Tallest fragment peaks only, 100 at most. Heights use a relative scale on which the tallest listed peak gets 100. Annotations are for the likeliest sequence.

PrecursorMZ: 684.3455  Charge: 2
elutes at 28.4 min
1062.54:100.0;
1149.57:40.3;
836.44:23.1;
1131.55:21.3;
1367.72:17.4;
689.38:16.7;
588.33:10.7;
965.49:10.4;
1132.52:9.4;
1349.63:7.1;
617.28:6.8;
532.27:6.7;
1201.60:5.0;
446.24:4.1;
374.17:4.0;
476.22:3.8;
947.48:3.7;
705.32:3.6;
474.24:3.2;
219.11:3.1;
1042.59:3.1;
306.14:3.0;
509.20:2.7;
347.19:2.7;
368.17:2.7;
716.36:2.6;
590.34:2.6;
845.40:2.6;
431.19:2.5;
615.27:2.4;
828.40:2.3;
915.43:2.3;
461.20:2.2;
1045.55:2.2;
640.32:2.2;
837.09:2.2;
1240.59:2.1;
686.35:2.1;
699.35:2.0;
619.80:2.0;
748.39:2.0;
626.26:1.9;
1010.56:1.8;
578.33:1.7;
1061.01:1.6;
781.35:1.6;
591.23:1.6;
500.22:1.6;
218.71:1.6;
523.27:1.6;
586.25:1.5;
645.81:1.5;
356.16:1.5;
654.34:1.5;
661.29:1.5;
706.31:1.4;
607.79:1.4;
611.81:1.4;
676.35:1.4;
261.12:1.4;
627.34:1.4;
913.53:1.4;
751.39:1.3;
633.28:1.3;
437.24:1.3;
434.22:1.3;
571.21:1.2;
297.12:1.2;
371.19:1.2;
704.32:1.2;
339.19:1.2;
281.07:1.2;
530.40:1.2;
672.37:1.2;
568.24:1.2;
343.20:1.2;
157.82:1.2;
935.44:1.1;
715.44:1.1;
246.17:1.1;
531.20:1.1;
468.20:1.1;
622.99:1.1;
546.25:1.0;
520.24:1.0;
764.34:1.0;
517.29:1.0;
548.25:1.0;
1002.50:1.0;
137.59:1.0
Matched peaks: 347.19 y3 +EAK, 517.29 y5 +AV, 588.33 y6 +A, 689.38 y7 +T, 836.44 y8 +F, 965.49 y9 +E, 1062.54 y10 +P, 1149.57 y11 +S, 219.11 b2 +AF, 306.14 b3 +S, 947.48 y9-H2O, 474.24 y9-H2O 2+, 523.27 y10-NH3 2+, 1131.55 y11-H2O, 640.32 y12-NH3 2+, 661.29 b6-H2O, 1132.52 b11-H2O, 371.19 internal-AAVE, 374.17 internal-PEF, 461.20 internal-FSPE, 546.25 internal-PEFTA
Best match: AFSPEFTAAVEAK
Match confidence: high
PTMs: none
Calculated mass: 1366.6769 Da
Error: -0.3 ppm
Intensity explained: 63%
Backbone bonds with an ion: 8 of 12
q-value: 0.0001
Source protein: Band 7 domain-containing protein (PDIGIT_LOCUS8175, A0A9W4UIV3)
Residues: 280-292
Species: Periconia digitata
Termini: one end was not made by the enzyme
Order not fixed by the main ion series: A1-F2, A9-V10, E11-K13

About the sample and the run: This sample is of Periconia digitata origin. Cleaved with trypsin. Instrument: timsTOF Pro.